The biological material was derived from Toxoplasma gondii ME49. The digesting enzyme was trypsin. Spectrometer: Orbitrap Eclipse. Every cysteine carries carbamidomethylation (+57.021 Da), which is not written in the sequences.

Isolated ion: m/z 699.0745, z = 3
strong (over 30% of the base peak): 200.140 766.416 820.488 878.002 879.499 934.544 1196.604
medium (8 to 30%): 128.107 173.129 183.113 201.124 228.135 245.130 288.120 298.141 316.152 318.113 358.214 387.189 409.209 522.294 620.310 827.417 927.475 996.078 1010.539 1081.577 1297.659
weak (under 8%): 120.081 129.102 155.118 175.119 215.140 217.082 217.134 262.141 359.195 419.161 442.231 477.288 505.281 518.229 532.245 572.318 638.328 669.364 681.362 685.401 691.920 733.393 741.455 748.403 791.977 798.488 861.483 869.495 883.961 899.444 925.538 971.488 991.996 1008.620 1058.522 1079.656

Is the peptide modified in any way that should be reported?
No, nothing to report.

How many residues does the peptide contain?
19 residues in total.

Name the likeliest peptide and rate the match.
NILDGTVFRAPILISNVPR
Match confidence: 99%

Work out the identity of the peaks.
120.081 = Imm-F, 175.119 = y1, 200.140 = a2, 228.135 = b2, 572.318 = y5, 685.401 = y6, 691.920 = y12^2+, 741.455 = y13^2+, 791.977 = y14^2+, 798.488 = y7, 820.488 = y15^2+, 869.495 = y16-NH3^2+, 878.002 = y16^2+, 925.538 = y17-H2O^2+, 934.544 = y17^2+, 1008.620 = y9, 1079.656 = y10
Probable second peptide in the scan: VTDAMLPFLFDK, 2+, precursor 698.86. Ions: 201.124 = b2, 262.141 = y2, 316.152 = b3, 387.189 = b4, 409.209 = y3, 518.229 = b5, 522.294 = y4, 669.364 = y5, 766.416 = y6, 879.499 = y7, 1010.539 = y8, 1081.577 = y9, 1196.604 = y10, 1297.659 = y11